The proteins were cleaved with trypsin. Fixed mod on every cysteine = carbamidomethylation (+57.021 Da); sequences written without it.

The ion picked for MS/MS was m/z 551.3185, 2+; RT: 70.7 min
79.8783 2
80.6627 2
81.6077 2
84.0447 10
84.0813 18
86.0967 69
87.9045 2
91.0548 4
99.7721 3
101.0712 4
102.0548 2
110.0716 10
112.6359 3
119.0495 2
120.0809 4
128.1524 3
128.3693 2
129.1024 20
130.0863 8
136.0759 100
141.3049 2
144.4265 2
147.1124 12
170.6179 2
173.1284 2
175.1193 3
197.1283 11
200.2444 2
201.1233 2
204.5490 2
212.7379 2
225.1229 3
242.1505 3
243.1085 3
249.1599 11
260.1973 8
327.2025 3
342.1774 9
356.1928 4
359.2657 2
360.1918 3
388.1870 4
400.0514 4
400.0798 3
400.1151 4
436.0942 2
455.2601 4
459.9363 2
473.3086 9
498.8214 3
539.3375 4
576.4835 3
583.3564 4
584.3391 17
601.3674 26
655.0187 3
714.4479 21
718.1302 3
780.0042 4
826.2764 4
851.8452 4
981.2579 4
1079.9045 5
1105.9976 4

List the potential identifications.
[-17.0265]-QLYLQNVLK (prob. 99%)

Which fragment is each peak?
y1 147.1124, y2 260.1973, y3 359.2657, y4 473.3086, y5 601.3674, y6 714.4479, b2 225.1229, b3 388.1870, y1-H2O 129.1024, y1-NH3 130.0863, y5-NH3 584.3391, a1 84.0447, a2 197.1283, a3 360.1918, int. LQ 242.1505, int. QN 243.1085, int. NVL 327.2025, int. QNV 342.1774, int. LQN 356.1928, int. LQNV 455.2601, Imm-K-NH3 84.0813, Imm-L/I 86.0967, Imm-Q 101.0712, Imm-Y 136.0759

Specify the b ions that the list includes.
b2 and b3.

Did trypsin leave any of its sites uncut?
None present.

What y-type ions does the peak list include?
y1, y2, y3, y4, y5 and y6.